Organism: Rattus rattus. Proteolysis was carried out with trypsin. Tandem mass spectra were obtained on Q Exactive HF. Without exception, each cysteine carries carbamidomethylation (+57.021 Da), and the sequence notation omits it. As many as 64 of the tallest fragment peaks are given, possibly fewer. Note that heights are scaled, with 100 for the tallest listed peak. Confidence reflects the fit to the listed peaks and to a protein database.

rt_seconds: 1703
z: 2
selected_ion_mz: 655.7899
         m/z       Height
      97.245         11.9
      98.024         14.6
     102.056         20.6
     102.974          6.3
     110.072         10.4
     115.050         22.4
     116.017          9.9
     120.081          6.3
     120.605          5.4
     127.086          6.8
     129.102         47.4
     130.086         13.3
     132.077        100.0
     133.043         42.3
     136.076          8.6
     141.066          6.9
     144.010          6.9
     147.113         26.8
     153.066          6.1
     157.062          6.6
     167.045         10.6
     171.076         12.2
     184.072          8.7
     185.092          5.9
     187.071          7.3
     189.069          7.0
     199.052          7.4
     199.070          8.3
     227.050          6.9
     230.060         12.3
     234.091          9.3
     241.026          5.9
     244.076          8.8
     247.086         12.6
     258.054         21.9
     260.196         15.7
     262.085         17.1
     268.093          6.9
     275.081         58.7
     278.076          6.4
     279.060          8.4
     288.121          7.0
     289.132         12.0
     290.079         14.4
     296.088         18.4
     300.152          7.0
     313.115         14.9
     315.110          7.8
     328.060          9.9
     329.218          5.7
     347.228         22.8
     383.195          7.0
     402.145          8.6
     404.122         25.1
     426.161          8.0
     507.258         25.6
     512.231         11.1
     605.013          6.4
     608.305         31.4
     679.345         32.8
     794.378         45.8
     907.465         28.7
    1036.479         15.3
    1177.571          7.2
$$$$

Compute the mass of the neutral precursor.
It is 1309.565 Da, since (m/z − 1.00728) × 2 gives that value.

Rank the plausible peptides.
NCELDATCSIK
Assignment confidence: secure

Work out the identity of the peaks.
[(275.081, "b2+"), (129.102, "y1-H2O+"), (794.378, "y7+"), (133.043, "imm(C(cam))"), (679.345, "y6+"), (608.305, "y5+"), (907.465, "y8+"), (147.113, "y1+"), (507.258, "y4+"), (404.122, "b3+"), (347.228, "y3+"), (258.054, "b2-NH3+"), (102.056, "imm(E)"), (260.196, "y2+"), (130.086, "y1-NH3+"), (247.086, "a2+"), (300.152, "int LDA"), (288.121, "int DAT"), (329.218, "y3-H2O+")]

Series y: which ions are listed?
y1, y2, y3, y4, y5, y6, y7 and y8.